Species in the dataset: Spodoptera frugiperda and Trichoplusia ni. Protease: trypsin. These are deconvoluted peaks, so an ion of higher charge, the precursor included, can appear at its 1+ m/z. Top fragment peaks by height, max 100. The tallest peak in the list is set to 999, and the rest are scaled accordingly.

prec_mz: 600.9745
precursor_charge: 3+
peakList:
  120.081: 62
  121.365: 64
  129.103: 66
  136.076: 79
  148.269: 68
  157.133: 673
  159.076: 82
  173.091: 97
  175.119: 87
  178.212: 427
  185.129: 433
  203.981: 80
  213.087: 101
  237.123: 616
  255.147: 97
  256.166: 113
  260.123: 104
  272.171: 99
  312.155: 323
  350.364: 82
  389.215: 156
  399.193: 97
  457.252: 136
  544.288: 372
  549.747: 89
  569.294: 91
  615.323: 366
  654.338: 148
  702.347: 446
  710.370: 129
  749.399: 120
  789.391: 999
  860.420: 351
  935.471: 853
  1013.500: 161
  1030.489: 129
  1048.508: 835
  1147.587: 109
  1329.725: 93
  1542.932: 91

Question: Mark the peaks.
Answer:
175.119: y1 +R
272.171: y2 +P
457.252: y4 +NA
544.288: y5 +S
615.323: y6 +A
702.347: y7 +S
789.391: y8 +S
860.420: y9 +A
1048.508: y11 +ST
1147.587: y12 +V
185.129: b2 +AL
256.166: b3 +A
654.338: b7
255.147: y2-NH3
1030.489: y11-H2O
157.133: a2
159.076: AS internal
173.091: TA internal
213.087: PD internal
260.123: STA internal
312.155: PDV internal

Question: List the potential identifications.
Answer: ALASPDVVSTASSASNAPR
Certainty: 99%
Close rivals: -

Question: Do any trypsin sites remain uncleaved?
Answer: None were missed.

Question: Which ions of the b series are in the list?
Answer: b2, b3 and b7.